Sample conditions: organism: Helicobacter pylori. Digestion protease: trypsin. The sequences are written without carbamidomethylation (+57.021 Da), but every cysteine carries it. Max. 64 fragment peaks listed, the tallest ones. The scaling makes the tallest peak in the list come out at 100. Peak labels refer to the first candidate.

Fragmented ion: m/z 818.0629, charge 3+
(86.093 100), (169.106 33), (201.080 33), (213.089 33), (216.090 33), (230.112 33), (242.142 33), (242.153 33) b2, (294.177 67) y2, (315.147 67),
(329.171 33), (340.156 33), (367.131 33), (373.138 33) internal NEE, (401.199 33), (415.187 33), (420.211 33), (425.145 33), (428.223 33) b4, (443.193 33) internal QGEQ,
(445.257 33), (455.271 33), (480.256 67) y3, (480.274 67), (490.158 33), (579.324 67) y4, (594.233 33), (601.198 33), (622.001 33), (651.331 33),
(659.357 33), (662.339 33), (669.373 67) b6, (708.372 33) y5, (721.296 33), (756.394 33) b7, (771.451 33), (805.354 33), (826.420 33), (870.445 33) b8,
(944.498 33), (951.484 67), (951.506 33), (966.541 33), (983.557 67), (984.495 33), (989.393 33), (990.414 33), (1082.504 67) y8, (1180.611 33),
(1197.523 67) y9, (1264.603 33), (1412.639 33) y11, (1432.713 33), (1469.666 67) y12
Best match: IQGEQISNIGSQDMNEEVWFK, high
Mods: none; Calculated monoisotopic mass: 2451.1376 Da; Matched intensity: 32%; Bond coverage: 13 of 20; Protein: Probable L-asparaginase (ansA, O25424); Order taken from the database: I1-Q2, G3-E4, Q5-I6, S11-Q12, M14-E16, F20-K21